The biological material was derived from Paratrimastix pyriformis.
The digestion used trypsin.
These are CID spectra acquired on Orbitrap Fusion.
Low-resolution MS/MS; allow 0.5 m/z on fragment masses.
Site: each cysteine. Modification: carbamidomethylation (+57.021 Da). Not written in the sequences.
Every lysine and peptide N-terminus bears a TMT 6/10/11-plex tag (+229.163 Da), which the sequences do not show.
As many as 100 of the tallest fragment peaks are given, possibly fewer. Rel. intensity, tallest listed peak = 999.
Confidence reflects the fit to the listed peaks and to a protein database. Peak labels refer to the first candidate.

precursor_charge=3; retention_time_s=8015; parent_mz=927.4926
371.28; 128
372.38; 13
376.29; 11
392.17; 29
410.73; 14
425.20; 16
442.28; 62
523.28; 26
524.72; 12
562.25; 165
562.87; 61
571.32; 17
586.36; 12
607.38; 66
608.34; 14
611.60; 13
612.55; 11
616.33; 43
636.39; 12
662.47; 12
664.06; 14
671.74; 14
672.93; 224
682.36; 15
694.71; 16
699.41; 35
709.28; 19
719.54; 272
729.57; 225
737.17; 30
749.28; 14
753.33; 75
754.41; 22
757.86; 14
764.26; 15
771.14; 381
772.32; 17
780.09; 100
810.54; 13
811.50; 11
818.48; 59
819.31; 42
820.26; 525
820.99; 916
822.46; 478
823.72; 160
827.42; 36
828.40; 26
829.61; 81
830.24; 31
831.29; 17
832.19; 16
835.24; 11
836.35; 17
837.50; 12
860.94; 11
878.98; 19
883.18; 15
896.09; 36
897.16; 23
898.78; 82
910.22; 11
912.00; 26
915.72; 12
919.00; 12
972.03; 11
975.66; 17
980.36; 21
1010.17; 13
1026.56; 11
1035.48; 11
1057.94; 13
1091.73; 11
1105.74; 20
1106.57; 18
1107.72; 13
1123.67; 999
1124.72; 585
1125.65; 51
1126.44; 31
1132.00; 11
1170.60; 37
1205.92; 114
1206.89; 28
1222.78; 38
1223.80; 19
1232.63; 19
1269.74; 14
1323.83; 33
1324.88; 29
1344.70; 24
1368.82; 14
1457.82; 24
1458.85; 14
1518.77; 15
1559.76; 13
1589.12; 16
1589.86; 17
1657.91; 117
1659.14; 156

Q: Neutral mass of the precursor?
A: It is 2779.456 Da, since (m/z − 1.00728) × 3 gives that value.

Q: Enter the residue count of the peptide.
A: Length: 25 residues.

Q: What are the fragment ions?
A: y3 371.28 | y4 442.28 | y6 699.41 | y7 827.42 | y11 1123.67 | y12 1222.78 | y13 1323.83 | y20²⁺ 980.36 | b3 562.25 | b5 822.46 | b10²⁺ 616.33 | b11 1344.70 | b11²⁺ 672.93 | b12 1457.82 | b12²⁺ 729.57 | b13²⁺ 780.09 | b14 1657.91 | b14²⁺ 829.61 | b22²⁺ 1205.92 | b13-H2O²⁺ 771.14 | b14-H2O²⁺ 820.26 | y3+i 372.38 | y11+i 1124.72 | y12+i 1223.80 | y13+i 1324.88 | b12+i 1458.85

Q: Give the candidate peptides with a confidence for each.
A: GCDFIPPGSALITVPGAAQQEAPVR
Match probability: 99%
Other candidates: none found

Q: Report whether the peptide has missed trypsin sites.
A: No site was missed.

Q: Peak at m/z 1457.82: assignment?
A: m/z 1457.82 corresponds to b12, i.e. the first 12 residues (GCDFIPPGSALI), charge 1+.